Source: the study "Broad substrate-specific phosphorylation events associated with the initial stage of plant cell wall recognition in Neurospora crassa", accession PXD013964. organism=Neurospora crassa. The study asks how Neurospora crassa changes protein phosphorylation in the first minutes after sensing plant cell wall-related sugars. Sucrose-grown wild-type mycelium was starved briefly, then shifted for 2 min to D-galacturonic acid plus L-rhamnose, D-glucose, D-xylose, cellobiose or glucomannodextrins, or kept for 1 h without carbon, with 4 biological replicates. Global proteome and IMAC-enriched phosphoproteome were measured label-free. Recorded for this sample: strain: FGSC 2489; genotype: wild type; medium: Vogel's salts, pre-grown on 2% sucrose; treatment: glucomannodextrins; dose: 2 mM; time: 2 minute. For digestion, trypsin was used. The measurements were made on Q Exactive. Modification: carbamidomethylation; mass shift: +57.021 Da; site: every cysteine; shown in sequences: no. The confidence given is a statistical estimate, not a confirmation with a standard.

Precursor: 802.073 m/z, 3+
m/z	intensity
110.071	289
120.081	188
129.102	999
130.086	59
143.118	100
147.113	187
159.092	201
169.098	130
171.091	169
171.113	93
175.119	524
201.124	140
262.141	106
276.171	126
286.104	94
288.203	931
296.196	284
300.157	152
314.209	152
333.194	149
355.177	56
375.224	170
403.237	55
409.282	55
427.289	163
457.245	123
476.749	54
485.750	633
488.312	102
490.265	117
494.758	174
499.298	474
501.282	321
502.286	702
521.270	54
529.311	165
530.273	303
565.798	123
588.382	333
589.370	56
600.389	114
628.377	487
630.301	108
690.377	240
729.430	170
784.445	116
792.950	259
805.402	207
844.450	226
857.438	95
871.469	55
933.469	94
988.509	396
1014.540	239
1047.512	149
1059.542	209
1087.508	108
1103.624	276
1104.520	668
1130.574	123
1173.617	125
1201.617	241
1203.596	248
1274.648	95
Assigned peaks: 143.118 AV-CO internal | 171.113 AV internal | 175.119 y1 | 201.124 LS internal | 288.203 y2 | 403.237 y3 | 457.245 b9-H2O++ | 485.750 b10-H2O++ | 490.265 y4 | 494.758 b10++ | 521.270 b11-H2O++ | 529.311 b5 | 530.273 b11++ | 565.798 b12++ | 628.377 b6 | 690.377 y6 | 729.430 b7 | 805.402 y7 | 844.450 b8 | 933.469 y8 | 988.509 b10 | 1047.512 y9 | 1059.542 b11 | 1087.508 y10-NH3 | 1104.520 y10 | 1130.574 b12 | 1173.617 a13 | 1201.617 b13 | 1203.596 y11 | 1274.648 y12
Possible sequences:
* RLSTAVTDSGAAAVGNQDSLSDIR - almost certain, 99%
Modified residues: none; Chemical formula: C97H166N32O39; Monoisotopic mass: 2403.1990 Da; Matched intensity: 51%; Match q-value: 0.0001; Protein's organism: Neurospora crassa; Order not fixed by the main ion series: R1-A5, S9-G10, S19-L20